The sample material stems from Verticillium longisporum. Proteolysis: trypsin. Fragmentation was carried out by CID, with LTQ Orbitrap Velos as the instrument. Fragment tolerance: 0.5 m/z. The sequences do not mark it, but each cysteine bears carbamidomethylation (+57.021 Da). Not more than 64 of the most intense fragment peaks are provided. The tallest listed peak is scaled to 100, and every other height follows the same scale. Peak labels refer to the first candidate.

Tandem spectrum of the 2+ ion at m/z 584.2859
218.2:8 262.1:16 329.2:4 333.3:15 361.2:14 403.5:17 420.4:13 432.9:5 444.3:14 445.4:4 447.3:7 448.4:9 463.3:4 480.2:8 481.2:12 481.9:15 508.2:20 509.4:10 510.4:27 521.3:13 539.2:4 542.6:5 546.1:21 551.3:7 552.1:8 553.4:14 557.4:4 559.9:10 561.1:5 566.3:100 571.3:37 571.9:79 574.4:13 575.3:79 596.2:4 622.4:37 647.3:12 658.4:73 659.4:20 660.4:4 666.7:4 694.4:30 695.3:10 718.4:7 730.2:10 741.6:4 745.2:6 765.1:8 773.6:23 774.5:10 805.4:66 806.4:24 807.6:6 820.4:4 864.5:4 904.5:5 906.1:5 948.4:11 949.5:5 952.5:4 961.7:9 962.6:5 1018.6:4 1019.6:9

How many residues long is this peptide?
It contains 11 residues.

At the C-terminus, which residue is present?
R (arginine).

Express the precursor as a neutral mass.
That works out to 1166.557 Da: (m/z − 1.00728) × 2.

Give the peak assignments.
| m/z | ion |
|---|---|
| 262.1 | y2 |
| 420.4 | y4 |
| 447.3 | y9^2 |
| 521.3 | y5 |
| 575.3 | precursor-18^2 |
| 622.4 | y6 |
| 647.3 | b6 |
| 718.4 | y7-17 |
| 805.4 | b8 |
| 806.4 | b8 iso1 |

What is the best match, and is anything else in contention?
[-17.0265]-QYTGLTTGTSR
Estimated probability: 99%

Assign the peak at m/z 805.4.
That's b8 at m/z 805.4, in other words the first 8 residues (QYTGLTTG), charge 1+.

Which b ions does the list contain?
b6 and b8.

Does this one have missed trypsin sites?
No, none.

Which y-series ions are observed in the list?
y2, y4, y5, y6 and y9.